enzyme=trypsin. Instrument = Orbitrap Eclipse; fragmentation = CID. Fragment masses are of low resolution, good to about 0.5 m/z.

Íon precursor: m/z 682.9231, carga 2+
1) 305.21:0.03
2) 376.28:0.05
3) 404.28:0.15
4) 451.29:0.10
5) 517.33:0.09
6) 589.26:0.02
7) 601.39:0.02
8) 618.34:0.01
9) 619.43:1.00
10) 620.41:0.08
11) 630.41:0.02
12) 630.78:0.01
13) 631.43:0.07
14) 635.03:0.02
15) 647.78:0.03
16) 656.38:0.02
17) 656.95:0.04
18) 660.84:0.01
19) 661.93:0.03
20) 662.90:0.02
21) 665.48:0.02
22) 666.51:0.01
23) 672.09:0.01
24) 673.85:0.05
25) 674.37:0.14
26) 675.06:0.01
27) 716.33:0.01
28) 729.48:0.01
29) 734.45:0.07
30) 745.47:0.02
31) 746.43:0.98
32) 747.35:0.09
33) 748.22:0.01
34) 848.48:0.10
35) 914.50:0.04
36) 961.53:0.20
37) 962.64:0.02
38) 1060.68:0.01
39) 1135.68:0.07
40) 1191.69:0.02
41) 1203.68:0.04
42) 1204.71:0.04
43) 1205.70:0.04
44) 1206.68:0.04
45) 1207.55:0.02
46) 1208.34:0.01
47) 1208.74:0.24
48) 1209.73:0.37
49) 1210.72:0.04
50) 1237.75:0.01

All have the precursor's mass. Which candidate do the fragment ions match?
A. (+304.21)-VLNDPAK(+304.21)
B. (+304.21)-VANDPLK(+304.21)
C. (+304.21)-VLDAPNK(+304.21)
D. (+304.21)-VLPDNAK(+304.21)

Result: A, (+304.21)-VLNDPAK(+304.21).

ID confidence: 99%
Fragment assignments: a(1) at 376.28, b(1) at 404.28, y(1) at 451.29, b(2) at 517.33, y(3) at 619.43, y(3) 13C at 620.41, b(3) at 631.43, parent-H2O++ at 673.85, y(4) at 734.45, b(4) at 746.43, b(4) 13C at 747.35, y(5) at 848.48, b(6) at 914.50, y(6) at 961.53, y(6) 13C at 962.64